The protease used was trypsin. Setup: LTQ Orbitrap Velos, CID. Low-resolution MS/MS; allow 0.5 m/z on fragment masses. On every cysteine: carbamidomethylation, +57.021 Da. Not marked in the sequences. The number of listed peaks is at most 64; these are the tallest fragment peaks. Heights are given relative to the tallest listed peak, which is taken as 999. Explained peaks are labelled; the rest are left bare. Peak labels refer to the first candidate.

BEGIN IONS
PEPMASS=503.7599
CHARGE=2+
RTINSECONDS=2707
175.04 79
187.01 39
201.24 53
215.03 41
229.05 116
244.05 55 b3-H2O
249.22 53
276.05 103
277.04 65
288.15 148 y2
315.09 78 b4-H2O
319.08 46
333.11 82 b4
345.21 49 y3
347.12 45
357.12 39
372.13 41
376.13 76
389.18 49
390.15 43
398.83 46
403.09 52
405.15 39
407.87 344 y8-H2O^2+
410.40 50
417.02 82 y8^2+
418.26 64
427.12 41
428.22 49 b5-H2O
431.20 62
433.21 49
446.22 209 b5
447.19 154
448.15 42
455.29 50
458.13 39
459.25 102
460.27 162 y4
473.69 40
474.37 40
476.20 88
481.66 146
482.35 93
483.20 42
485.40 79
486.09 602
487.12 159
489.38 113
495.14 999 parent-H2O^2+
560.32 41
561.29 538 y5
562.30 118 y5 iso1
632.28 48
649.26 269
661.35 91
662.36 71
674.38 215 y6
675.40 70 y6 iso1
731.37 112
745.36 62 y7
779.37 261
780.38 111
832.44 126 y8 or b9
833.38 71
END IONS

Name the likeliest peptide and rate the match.
SSSAITDGIR, probability 99%

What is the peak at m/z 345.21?
m/z 345.21 is identified as y3, representing the last 3 residues (GIR), charge 1+.

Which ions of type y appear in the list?
y2, y3, y4, y5, y6, y7 and y8.

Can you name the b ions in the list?
b4 and b5.

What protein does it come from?
Protein ApaG (MXAN_1536, Q1DC35), residues 2 to 11.